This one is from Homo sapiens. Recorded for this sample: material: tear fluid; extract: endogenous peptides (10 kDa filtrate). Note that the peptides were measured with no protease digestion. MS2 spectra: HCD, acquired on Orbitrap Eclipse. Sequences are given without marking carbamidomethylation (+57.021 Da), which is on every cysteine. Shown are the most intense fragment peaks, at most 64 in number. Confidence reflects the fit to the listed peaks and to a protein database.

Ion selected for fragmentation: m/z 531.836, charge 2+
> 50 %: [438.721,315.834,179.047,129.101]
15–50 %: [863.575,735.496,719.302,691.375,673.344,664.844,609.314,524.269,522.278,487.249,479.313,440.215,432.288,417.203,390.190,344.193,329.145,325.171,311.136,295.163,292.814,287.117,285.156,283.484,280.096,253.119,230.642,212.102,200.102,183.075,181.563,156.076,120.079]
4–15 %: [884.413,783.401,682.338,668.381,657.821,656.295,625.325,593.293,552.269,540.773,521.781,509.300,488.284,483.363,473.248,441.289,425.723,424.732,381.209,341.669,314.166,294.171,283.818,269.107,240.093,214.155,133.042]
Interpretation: AQKLLKKFS
Confidence: fairly confident
PTMs: none
Formula: C50H87N13O12
Monoisotopic mass: 1061.6597 Da
Intensity explained: 15%
Backbone bonds with an ion: 6 of 8
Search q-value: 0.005
Protein match: Extracellular glycoprotein lacritin (LACRT, Q9GZZ8)
Protein positions: 124-132
Species: Homo sapiens
Measured neutral mass: 1061.657 Da
Order taken from the database: A1-Q2, K3-L4
Peak assignments: 253.119 (y2 +FS) | 381.209 (y3 +K) | 509.300 (y4 +K) | 863.575 (y7 +KLL) | 432.288 (y7^2+) | 200.102 (b2 +AQ) | 441.289 (b4 +KL) | 479.313 (b8^2+) | 183.075 (b2-NH3) | 120.079 (F immonium)